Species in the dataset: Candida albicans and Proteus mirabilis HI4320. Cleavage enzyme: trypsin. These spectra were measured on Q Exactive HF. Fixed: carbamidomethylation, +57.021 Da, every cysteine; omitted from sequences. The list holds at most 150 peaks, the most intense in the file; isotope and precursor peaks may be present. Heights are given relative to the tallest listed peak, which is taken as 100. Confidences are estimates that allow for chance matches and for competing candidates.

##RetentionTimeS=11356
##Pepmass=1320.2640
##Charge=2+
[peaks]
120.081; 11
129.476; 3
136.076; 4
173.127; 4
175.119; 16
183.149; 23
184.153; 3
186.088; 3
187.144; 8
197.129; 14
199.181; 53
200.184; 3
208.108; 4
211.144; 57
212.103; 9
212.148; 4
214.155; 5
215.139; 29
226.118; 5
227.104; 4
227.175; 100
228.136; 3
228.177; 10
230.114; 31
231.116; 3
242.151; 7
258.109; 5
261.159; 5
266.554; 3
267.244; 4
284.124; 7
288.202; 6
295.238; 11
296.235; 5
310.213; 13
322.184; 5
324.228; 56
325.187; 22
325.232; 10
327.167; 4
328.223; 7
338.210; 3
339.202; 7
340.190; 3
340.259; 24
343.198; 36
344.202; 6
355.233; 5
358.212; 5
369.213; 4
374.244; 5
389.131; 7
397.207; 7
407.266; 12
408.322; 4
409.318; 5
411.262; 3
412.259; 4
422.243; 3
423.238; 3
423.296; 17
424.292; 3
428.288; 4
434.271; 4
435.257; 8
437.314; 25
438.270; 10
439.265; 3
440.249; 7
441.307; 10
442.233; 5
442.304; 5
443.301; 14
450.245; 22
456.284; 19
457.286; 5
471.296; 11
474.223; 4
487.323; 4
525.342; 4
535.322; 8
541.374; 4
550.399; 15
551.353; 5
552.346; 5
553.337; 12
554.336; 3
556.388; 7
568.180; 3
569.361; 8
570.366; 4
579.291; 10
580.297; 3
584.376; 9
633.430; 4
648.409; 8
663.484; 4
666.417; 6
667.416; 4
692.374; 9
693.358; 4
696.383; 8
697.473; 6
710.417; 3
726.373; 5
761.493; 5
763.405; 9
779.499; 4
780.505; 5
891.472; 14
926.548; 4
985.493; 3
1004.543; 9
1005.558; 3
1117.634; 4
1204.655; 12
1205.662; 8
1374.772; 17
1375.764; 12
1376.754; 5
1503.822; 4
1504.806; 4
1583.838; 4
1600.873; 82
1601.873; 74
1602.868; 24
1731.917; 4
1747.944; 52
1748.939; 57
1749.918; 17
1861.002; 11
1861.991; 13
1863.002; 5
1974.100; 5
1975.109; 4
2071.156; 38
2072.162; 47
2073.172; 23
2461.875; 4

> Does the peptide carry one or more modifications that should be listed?
No, none.

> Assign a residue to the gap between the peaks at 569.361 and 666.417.
Gap: 97.056 | Match: proline (P) | Residue mass: 97.053

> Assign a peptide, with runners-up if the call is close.
LLITQPLIFPEGLSLLQALEQFR
Match probability: 0.99

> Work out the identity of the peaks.
m/z 175.119: y1
m/z 322.184: y2
m/z 450.245: y3
m/z 579.291: y4
m/z 692.374: y5
m/z 763.405: y6
m/z 891.472: y7
m/z 1004.543: y8
m/z 1117.634: y9
m/z 1204.655: y10
m/z 1374.772: y12
m/z 1503.822: y13
m/z 1600.873: y14
m/z 1747.944: y15
m/z 1861.002: y16
m/z 1974.100: y17
m/z 2071.156: y18
m/z 227.175: b2
m/z 340.259: b3
m/z 441.307: b4
m/z 569.361: b5
m/z 666.417: b6
m/z 779.499: b7
m/z 1583.838: y14-NH3
m/z 423.296: b4-H2O
m/z 551.353: b5-H2O
m/z 552.346: b5-NH3
m/z 648.409: b6-H2O
m/z 761.493: b7-H2O
m/z 199.181: a2
m/z 541.374: a5
m/z 183.149: int. PL-CO
m/z 187.144: int. IT-CO
m/z 197.129: int. IT-H2O
m/z 211.144: int. PL
m/z 212.103: int. TQ-H2O
m/z 214.155: int. LQ-CO
m/z 215.139: int. IT
m/z 226.118: int. QP
m/z 227.104: int. PE
m/z 230.114: int. TQ
m/z 242.151: int. LQ
m/z 258.109: int. EQ
m/z 261.159: int. IF
m/z 284.124: int. PEG
m/z 310.213: int. LIT-H2O
m/z 324.228: int. PLI
m/z 325.187: int. ITQ-H2O
m/z 327.167: int. TQP
m/z 328.223: int. LIT
m/z 339.202: int. QPL
m/z 343.198: int. ITQ
m/z 355.233: int. LLQ
m/z 358.212: int. IFP
m/z 374.244: int. LIF
m/z 397.207: int. PEGL
m/z 440.249: int. ITQP
m/z 456.284: int. LITQ
m/z 471.296: int. PLIF
m/z 120.081: immonium F
m/z 184.153: int. PL-CO isotope
m/z 200.184: a2 isotope
m/z 212.148: int. PL isotope
m/z 228.177: b2 isotope
m/z 231.116: int. TQ isotope
m/z 325.232: int. PLI isotope
m/z 344.202: int. ITQ isotope
m/z 457.286: int. LITQ isotope
m/z 570.366: b5 isotope
m/z 580.297: y4 isotope
m/z 667.416: b6 isotope
m/z 1205.662: y10 isotope
m/z 1375.764: y12 isotope
m/z 1601.873: y14 isotope
m/z 1602.868: y14 2nd isotope
m/z 1748.939: y15 isotope
m/z 1861.991: y16 isotope
m/z 1863.002: y16 2nd isotope
m/z 1975.109: y17 isotope
m/z 2072.162: y18 isotope
m/z 2073.172: y18 2nd isotope

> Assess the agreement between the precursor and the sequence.
Taking 1320.2622 as the calculated m/z, the error equals +1.4 ppm.

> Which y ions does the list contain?
y1, y2, y3, y4, y5, y6, y7, y8, y9, y10, y12, y13, y14, y15, y16, y17 and y18.